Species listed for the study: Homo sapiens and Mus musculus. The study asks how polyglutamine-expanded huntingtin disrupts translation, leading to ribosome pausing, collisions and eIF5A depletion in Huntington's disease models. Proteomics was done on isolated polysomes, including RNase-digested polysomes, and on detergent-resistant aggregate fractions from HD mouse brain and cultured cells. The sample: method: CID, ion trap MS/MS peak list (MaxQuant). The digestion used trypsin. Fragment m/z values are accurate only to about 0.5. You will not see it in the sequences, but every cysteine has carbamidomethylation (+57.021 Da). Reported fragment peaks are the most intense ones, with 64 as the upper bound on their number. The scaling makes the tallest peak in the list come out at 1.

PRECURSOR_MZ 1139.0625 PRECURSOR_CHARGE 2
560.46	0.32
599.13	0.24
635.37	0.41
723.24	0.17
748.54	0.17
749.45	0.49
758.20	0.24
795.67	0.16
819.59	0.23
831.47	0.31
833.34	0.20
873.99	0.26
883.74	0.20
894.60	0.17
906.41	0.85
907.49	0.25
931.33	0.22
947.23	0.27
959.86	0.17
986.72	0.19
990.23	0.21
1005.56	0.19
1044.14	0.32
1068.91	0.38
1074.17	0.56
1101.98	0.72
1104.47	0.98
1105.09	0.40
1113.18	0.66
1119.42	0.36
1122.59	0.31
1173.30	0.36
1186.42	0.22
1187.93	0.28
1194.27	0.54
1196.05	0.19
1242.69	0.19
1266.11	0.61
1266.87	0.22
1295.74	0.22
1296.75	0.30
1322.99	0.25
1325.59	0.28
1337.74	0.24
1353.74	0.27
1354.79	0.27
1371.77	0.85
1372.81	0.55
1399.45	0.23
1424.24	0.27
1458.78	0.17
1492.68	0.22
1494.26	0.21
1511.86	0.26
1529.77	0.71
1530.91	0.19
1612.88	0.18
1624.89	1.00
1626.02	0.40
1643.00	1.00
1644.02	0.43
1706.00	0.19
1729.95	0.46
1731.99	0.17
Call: SVPSAIVSCLEEVSALSTEELG (confidence 90%)
Precursor error: +0.5 ppm
Share of listed intensity explained: 37%
Cleavages seen: 6 of 21
Neutral mass: 2276.110 Da
Fragment annotation: 635.37: y6+, 748.54: y7+, 819.59: y8+, 906.41: y9+, 1005.56: y10+, 1371.77: b13+, 1458.78: b14+, 1529.77: b15+, 1643.00: b16+, 1729.95: b17+, 1353.74: b13-H2O+, 1511.86: b15-H2O+, 1624.89: b16-H2O+, 907.49: y9+ isotope, 1372.81: b13+ isotope, 1530.91: b15+ isotope, 1626.02: b16-H2O+ isotope, 1644.02: b16+ isotope